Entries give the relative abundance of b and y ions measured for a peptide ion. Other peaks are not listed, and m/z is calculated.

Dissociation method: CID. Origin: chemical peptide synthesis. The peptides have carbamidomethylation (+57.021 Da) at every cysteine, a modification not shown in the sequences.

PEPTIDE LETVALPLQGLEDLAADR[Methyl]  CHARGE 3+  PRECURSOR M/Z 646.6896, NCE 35
189.135	2	y1
243.134	9	b2
304.162	12	y2
337.677	2	y6^2
344.182	2	b3
375.199	29	y3
402.198	3	y7^2
443.250	5	b4
446.236	32	y4
458.740	5	y8^2
487.251	5	y9^2
514.287	8	b5
551.280	15	y10^2
559.320	14	y5
607.822	17	y11^2
627.371	73	b6
656.349	100	y12^2
674.347	16	y6
712.891	10	y13^2
724.424	2	b7
748.409	10	y14^2
797.944	5	y15^2
803.389	18	y7
837.508	3	b8
848.467	12	y16^2
912.989	10	y17^2
916.473	4	y8
965.567	2	b9
973.495	9	y9
1022.588	2	b10
1101.553	3	y10
1379.742	7	b13

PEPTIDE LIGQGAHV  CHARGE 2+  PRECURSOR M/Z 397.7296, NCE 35
227.175	27	b2
255.145	1	y2
284.197	2	b3
339.190	3	b7^2
341.188	2	y7^2
383.204	5	y4
412.255	1	b4
511.262	2	y5
568.284	100	y6
681.368	3	y7

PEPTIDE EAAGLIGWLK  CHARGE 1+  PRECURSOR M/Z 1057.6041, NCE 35
442.230	12	b5
446.276	23	y3
503.298	100	y4
555.314	13	b6
612.335	14	b7
616.382	49	y5
729.466	11	y6
786.487	42	y7
798.414	68	b8
857.524	36	y8
911.499	49	b9
928.561	31	y9

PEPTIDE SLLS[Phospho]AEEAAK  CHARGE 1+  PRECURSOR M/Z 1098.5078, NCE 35
418.230	56	y4
481.206	2	b4
547.272	41	y5
552.243	1	b5
618.309	100	y6
681.286	4	b6
785.308	40	y7
810.328	13	b7
881.365	19	b8
898.392	14	y8
952.402	15	b9
1011.476	2	y9

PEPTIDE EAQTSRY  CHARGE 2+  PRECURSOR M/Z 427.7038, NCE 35
182.081	54	y1
201.087	10	b2
327.664	42	y5^2
329.146	14	b3
337.167	10	b6^2
338.182	57	y2
363.182	10	y6^2
517.225	12	b5
526.262	100	y4
654.321	15	y5
673.326	26	b6
725.358	2	y6

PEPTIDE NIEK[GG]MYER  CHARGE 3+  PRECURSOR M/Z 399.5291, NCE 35
175.119	9	y1
228.134	24	b2
234.116	9	y3^2
299.636	4	y4^2
300.161	9	b4^2
304.162	14	y2
357.177	13	b3
365.681	17	b5^2
420.705	11	y5^2
447.213	7	b6^2
467.225	49	y3
485.227	100	y6^2
541.769	28	y7^2
598.265	11	y4
599.315	5	b4
730.355	2	b5

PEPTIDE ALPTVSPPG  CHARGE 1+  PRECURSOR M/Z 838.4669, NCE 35
270.145	83	y3
357.177	32	y4
383.229	1	b4
456.245	6	y5
482.297	19	b5
569.329	76	b6
654.346	100	y7
666.382	18	b7
763.435	3	b8
767.430	1	y8

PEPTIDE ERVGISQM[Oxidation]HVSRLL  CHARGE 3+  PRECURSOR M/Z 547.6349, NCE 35
362.727	29	y6^2
436.245	14	y7^2
459.229	14	b8^2
488.319	100	y4
500.274	7	y8^2
527.759	64	b9^2
555.325	14	b5
577.293	29	b10^2
587.388	57	y5
628.843	14	y11^2
642.357	14	b6
678.377	21	y12^2
724.446	43	y6
755.401	7	b13^2
756.427	14	y13^2
770.416	21	b7
917.451	14	b8

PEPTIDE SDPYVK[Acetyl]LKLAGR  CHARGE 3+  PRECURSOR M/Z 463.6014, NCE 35
175.119	4	y1
203.066	9	b2
416.262	6	y4
487.271	4	b8^2
545.343	6	y9^2
593.869	100	y10^2

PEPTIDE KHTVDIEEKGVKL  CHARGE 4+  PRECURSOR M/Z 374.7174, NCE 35
132.102	3	y1
208.647	1	y4^2
225.146	9	y6^3
233.642	4	b4^2
260.197	4	y2
266.161	3	b2
272.694	4	y5^2
291.156	4	b5^2
305.855	10	y8^3
337.216	48	y6^2
344.197	7	y9^3
347.698	3	b6^2
359.265	12	y3
367.209	3	b3
401.737	24	y7^2
410.903	6	y11^3
412.219	15	b7^2
412.891	3	b11^3
416.287	12	y4
456.589	36	y12^3
458.279	30	y8^2
476.740	1	b8^2
515.793	100	y9^2
544.382	1	y5
565.327	7	y10^2
581.304	3	b5
618.833	3	b11^2
673.424	3	y6
802.467	3	y7

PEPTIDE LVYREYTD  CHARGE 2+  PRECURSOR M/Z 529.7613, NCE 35
213.160	19	b2
235.092	17	y2
331.187	2	b5^2
376.223	3	b3
398.156	19	y3
412.719	4	b6^2
423.685	3	y6^2
463.243	56	b7^2
473.219	3	y7^2
661.367	8	b5
683.299	10	y5
824.430	45	b6
846.363	100	y6
925.478	22	b7
945.431	3	y7